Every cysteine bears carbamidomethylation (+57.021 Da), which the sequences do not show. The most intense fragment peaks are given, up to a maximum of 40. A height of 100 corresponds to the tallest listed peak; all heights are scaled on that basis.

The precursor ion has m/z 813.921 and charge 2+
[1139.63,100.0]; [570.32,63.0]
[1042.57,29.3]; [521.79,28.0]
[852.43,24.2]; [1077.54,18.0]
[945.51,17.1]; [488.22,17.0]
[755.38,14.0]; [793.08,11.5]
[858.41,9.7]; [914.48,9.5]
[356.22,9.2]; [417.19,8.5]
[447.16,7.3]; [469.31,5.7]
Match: FDPGAPPPFNLADIR
P(correct): 0.60
Observed mass: 1625.827 Da
Fragment assignments:
| m/z | ion |
|---|---|
| 488.22 | b5 |
| 521.79 | y9++ |
| 570.32 | y10++ |
| 945.51 | y8 |
| 1042.57 | y9 |
| 1139.63 | y10 |

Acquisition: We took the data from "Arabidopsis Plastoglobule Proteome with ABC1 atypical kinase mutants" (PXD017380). Source organism: Arabidopsis thaliana. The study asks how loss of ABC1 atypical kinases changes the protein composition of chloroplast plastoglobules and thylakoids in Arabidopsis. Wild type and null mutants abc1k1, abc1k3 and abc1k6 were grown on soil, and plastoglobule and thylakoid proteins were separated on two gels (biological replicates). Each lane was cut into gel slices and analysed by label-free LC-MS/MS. Experimental condition: strain: Col-0; time: 2.5 weeks growth; medium: soil, 16 hour photoperiod. Digestion was done with trypsin. Data were collected on Q Exactive.